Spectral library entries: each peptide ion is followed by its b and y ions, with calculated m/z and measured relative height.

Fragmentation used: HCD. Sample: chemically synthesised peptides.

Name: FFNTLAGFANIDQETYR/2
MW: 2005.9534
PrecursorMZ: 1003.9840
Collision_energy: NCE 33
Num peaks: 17
175.119 15 y1
295.144 18 b2
338.182 7 y2
409.187 10 b3
439.230 14 y3
510.235 7 b4
568.273 7 y4
696.331 46 y5
811.358 15 y6
924.442 11 y7
1038.485 28 y8
1109.522 40 y9
1256.591 17 y10
1313.612 100 y11
1384.649 92 y12
1497.733 23 y13
1598.781 8 y14

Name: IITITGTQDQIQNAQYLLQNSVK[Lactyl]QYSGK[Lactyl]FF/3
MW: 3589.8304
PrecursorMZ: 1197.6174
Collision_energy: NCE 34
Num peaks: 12
166.086 21 y1
227.175 58 b2
313.155 100 y2
328.223 69 b3
441.307 12 b4
513.271 16 y3
542.355 18 b5
700.424 17 b7
820.388 9 y6
943.509 19 b9
1071.568 28 b10
1184.652 18 b11

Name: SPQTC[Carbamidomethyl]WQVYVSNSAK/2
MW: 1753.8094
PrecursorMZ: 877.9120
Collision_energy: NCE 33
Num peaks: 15
147.113 73 y1
185.092 33 b2
218.150 30 y2
305.182 25 y3
313.151 40 b3
414.198 32 b4
506.257 100 y5
605.325 34 y6
768.389 73 y7
834.396 29 y14++
867.457 37 y8
995.516 51 y9
1181.595 54 y10
1249.567 44 b10
1341.626 47 y11

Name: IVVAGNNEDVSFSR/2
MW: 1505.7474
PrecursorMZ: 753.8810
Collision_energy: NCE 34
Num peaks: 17
175.119 19 y1
213.160 91 b2
262.151 7 y2
312.228 21 b3
383.265 3 b4
409.219 7 y3
496.251 31 y4
595.320 32 y5
598.271 2 y11++
710.347 29 y6
839.389 18 y7
953.432 23 y8
1067.475 19 y9
1124.497 87 y10
1195.534 100 y11
1294.602 66 y12
1393.671 5 y13

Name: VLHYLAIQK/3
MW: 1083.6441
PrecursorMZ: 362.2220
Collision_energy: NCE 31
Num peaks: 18
138.089 5 y2++
147.113 49 y1
175.613 1 b3++
194.631 9 y3++
213.160 8 b2
230.150 1 y4++
275.171 54 y2
350.219 60 b3
388.255 53 y3
436.753 72 y7++
459.293 73 y4
493.295 65 y8++
513.282 25 b4
572.377 13 y5
626.366 16 b5
697.403 21 b6
735.440 100 y6
872.499 4 y7

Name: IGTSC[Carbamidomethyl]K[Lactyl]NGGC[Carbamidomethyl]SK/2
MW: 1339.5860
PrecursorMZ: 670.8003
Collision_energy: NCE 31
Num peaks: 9
147.113 48 y1
171.113 100 b2
234.145 76 y2
359.193 11 b4
394.175 14 y3
451.197 28 y4
508.218 86 y5
890.404 81 b8
982.408 18 y8

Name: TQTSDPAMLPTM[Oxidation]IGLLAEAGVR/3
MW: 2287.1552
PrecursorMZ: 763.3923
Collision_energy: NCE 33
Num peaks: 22
175.119 21 y1
230.114 36 b2
274.187 3 y2
331.161 5 b3
331.209 10 y3
402.246 21 y4
531.289 25 y5
533.220 10 b5
602.326 54 y6
672.371 14 y13++
701.310 15 b7
715.410 44 y7
728.913 7 y14++
828.494 29 y8
832.351 29 b8
878.478 3 y17++
885.515 100 y9
945.435 35 b9
998.599 41 y10
1145.635 11 y11
1246.682 7 y12
1343.735 33 y13

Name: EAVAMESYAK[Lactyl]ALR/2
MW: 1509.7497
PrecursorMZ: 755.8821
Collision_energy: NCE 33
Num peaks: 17
175.119 16 y1
201.087 65 b2
288.203 7 y2
300.155 32 b3
359.240 15 y3
371.193 13 b4
502.233 3 b5
559.356 17 y4
606.308 1 y10++
630.393 26 y5
631.276 1 b6
793.457 29 y6
880.489 80 y7
1009.531 98 y8
1140.572 85 y9
1211.609 100 y10
1310.677 11 y11

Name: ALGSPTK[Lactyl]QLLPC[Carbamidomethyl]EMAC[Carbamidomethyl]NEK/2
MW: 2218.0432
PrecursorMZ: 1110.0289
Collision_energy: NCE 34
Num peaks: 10
147.113 17 y1
185.128 37 b2
242.150 33 b3
276.155 9 y2
329.182 57 b4
390.198 20 y3
527.282 100 b6
727.398 17 b7
855.457 13 b8
968.541 18 b9

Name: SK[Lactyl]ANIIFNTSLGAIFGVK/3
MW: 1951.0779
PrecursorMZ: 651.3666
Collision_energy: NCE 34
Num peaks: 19
147.113 18 y1
246.181 5 y2
288.155 38 b2
303.203 18 y3
359.193 22 b3
450.271 40 y4
473.235 26 b4
531.285 7 b9++
563.355 13 y5
586.320 66 b5
634.392 18 y6
691.414 100 y7
699.404 25 b6
804.498 38 y8
846.472 8 b7
891.530 41 y9
992.578 13 y10
1106.620 13 y11
1253.689 5 y12

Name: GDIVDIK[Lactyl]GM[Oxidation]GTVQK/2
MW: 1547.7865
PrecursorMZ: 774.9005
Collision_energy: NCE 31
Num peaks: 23
147.113 43 y1
173.056 5 b2
275.171 17 y2
286.140 100 b3
374.240 16 y3
385.208 13 b4
468.745 6 y8++
475.287 3 y4
500.235 27 b5
525.287 8 y9++
532.309 14 y5
582.800 1 y10++
613.319 17 b6
632.334 6 y11++
679.344 8 y6
736.366 70 y7
746.390 9 y13++
813.435 1 b7
936.482 48 y8
1017.492 2 b9
1049.566 22 y9
1164.593 45 y10
1263.661 8 y11

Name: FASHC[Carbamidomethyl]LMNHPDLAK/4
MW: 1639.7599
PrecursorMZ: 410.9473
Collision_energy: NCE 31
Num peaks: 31
147.113 100 y1
218.150 19 y2
219.113 19 b2
222.106 8 b4++
272.160 60 y5++
302.121 2 b5++
331.234 34 y3
340.690 13 y6++
358.663 1 b6++
397.711 11 y7++
437.518 9 b11+++
443.204 2 b4
445.881 64 y11+++
446.261 26 y4
463.232 12 y8++
474.892 31 y12+++
498.571 51 y13+++
543.314 88 y5
549.734 4 b9++
598.260 2 b10++
599.789 16 y10++
655.774 13 b11++
668.318 13 y11++
680.373 6 y6
716.318 1 b6
794.416 14 y7
847.359 3 b7
925.456 5 y8
961.402 1 b8
1098.461 1 b9
1198.571 4 y10

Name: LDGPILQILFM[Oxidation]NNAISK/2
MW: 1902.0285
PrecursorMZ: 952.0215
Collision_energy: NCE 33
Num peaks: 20
147.113 25 y1
229.118 21 b2
234.145 72 y2
286.140 19 b3
347.229 23 y3
383.193 62 b4
418.266 24 y4
496.277 69 b5
532.309 19 y5
609.361 19 b6
646.352 40 y6
737.419 19 b7
793.387 32 y7
850.503 15 b8
940.456 58 y8
1053.540 76 y9
1166.624 42 y10
1257.691 100 b11
1294.682 38 y11
1407.766 28 y12